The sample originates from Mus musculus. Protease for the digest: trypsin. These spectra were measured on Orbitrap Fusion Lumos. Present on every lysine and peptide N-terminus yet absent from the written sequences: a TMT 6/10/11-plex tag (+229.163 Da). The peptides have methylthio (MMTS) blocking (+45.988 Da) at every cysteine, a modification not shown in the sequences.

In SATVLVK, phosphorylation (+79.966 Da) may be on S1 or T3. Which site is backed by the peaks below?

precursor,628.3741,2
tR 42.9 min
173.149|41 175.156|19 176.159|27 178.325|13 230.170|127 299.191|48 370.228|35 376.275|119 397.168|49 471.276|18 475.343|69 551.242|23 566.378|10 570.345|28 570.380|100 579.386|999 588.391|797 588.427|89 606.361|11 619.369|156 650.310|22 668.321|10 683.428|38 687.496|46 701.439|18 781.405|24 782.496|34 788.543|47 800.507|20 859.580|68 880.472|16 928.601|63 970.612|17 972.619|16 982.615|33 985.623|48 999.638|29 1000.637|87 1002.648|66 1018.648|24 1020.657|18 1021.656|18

Result: site S1, S[Phospho]ATVLVK. What is seen for b1 at 397.168, y5 at 788.543 and y6 at 859.580 fits S1 and does not fit T3.

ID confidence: firm
Fragment assignments: y1 = 376.275 | y2 = 475.343 | y3 = 588.427 | y4 = 687.496 | y5 = 788.543 | y6 = 859.580 | b1 = 397.168 | b4 = 668.321 | b5 = 781.405 | b6 = 880.472 | b2-H3PO4 = 370.228 | b3-H3PO4 = 471.276 | b3-H2O = 551.242 | b4-H3PO4 = 570.345 | b4-H2O = 650.310 | b5-H3PO4 = 683.428 | b6-H3PO4 = 782.496 | precursor-H3PO4++ = 579.386 | precursor-H2O++ = 619.369 | intact tag = 230.170